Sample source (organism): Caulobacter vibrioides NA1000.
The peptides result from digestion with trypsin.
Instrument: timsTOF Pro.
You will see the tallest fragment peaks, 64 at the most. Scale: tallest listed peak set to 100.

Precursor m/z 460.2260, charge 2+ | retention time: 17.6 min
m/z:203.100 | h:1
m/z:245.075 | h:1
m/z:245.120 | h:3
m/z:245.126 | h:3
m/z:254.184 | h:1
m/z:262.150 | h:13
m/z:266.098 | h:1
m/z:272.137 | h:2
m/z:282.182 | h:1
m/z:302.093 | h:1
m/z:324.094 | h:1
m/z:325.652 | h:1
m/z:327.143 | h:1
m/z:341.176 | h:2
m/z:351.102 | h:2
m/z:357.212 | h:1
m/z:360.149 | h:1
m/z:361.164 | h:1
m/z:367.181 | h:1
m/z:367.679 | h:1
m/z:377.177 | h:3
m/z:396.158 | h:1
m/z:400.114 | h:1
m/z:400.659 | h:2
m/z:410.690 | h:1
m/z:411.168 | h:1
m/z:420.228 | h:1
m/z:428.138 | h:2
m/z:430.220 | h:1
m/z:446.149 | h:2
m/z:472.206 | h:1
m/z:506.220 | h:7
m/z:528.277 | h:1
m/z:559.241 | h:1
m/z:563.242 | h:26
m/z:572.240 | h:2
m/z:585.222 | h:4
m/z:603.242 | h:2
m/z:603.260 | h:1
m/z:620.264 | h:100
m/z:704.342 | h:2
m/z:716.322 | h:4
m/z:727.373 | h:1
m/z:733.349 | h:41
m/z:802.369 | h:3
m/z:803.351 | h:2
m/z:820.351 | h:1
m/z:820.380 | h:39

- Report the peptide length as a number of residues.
  Peptide length = 9 residues.

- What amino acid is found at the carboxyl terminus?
  Arginine, R.

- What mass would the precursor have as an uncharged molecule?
  Take the m/z, subtract 1.00728, multiply what remains by 2, and you get 918.437 Da.

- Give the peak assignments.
  262.150 -> y2 +SR; 377.177 -> y3 +D; 506.220 -> y4 +E; 563.242 -> y5 +G; 620.264 -> y6 +G; 733.349 -> y7 +L; 367.181 -> y7²⁺; 820.380 -> y8 +S; 410.690 -> y8²⁺; 357.212 -> b4; 245.126 -> y2-NH3; 360.149 -> y3-NH3; 603.242 -> y6-NH3; 716.322 -> y7-NH3; 802.369 -> y8-H2O; 803.351 -> y8-NH3; 282.182 -> b3-H2O; 245.075 -> internal ED

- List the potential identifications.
  VSLGGEDSR
Conf.: very high